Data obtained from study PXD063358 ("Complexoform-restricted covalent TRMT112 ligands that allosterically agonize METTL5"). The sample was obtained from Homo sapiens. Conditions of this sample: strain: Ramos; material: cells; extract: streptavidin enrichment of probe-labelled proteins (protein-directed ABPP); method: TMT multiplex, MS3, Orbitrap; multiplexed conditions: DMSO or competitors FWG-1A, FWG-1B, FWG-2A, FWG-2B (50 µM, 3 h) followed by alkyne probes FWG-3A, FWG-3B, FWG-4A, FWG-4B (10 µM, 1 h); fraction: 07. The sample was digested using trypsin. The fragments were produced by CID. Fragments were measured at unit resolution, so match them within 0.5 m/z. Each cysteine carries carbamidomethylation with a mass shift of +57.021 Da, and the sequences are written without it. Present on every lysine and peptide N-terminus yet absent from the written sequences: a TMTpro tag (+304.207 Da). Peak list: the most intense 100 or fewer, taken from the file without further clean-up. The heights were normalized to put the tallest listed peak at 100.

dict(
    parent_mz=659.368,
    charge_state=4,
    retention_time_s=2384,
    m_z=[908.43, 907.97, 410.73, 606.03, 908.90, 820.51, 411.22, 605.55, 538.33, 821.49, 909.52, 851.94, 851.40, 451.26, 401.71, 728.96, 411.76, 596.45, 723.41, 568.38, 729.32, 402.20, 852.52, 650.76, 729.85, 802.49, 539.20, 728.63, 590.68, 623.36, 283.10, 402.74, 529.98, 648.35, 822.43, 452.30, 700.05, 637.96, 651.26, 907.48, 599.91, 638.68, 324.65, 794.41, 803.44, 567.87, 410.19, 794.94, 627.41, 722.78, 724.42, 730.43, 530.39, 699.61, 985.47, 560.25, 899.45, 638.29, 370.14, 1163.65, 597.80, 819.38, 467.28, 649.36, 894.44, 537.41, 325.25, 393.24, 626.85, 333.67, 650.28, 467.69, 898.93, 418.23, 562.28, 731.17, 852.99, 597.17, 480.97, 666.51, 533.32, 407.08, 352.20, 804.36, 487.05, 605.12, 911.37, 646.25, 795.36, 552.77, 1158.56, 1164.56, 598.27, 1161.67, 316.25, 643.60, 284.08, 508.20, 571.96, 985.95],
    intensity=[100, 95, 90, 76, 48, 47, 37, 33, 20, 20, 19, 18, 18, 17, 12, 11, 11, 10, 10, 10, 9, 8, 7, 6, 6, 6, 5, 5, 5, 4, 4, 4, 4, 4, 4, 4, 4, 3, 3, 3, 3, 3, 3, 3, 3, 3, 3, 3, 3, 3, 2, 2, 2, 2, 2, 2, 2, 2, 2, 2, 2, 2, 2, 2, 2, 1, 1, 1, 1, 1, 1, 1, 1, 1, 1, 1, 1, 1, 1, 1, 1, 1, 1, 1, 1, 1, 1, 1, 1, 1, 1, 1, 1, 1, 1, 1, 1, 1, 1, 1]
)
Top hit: KQAEETYENIPGQSK [firm, 99%]
Molecular formula: C97[13C]21H191N23[15N]6O37; Calculated monoisotopic mass: 2633.4482 Da; Intensity explained: 38%; Bonds covered: 6 of 14; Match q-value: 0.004; Protein match: Importin-5 (IPO5, O00410); Protein positions: 27-41; Taxon: Homo sapiens; Neutral mass: 2633.443 Da; Residues whose order the peaks leave open: K1-E8, G12-Q13
Annotated peaks: 410.73 is y_5^2, 451.26 is y_1, 452.30 is y_1 13C, 538.33 is y_2, 539.20 is y_2 13C, 723.41 is y_4, 724.42 is y_4 13C, 794.41 is b_8^2, 802.49 is y_5-H2O, 820.51 is y_5, 821.49 is y_5 13C, 851.94 is b_9^2, 907.97 is b_10^2